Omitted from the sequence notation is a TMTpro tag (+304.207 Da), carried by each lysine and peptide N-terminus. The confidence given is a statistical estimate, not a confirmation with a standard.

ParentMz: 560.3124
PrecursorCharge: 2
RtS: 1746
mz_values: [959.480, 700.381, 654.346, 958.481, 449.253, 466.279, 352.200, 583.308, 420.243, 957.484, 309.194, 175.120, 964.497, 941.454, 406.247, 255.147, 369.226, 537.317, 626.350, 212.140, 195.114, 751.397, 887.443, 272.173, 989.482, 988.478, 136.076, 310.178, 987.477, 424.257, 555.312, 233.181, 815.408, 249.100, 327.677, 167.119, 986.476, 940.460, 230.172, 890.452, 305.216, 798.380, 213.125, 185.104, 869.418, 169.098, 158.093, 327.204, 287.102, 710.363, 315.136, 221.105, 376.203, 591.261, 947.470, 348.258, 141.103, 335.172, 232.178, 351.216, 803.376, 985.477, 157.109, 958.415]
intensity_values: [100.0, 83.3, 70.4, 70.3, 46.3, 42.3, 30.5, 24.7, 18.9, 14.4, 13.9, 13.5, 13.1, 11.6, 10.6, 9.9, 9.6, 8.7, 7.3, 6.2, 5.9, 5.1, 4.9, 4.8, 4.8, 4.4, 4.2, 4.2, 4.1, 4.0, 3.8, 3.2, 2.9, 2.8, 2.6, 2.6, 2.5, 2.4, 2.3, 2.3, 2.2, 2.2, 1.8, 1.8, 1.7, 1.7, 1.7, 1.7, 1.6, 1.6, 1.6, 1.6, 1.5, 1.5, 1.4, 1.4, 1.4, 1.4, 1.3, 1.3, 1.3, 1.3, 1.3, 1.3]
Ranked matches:
1. DYAPPPR [99%]
Modified residues: only the fixed ones | Formula: C45[13C]7H79N11[15N]2O14 | Theoretical neutral mass: 1118.6045 Da | Explained intensity: 56% | Order not fixed by the main ion series: none
Peak labels:
700.381  y6
654.346  b3
449.253  y4-NH3
466.279  y4
352.200  y3-NH3
583.308  b2
420.243  b1
175.120  y1
255.147  y2-NH3
369.226  y3
537.317  y5
626.350  a3
195.114  int PP
751.397  b4
272.173  y2
136.076  imm(Y)
555.312  a2
167.119  int PP-CO
305.216  tag ion
169.098  int AP
158.093  y1-NH3
141.103  int AP-CO
351.216  y3-H2O
157.109  y1-H2O

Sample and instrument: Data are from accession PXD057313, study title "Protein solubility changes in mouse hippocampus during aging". Sample from Mus musculus. Recorded for this sample: run type: fraction series; material: hippocampus; fraction: 27. Enzyme: trypsin. MS instrument: Orbitrap Exploris 480 | fragmentation: HCD.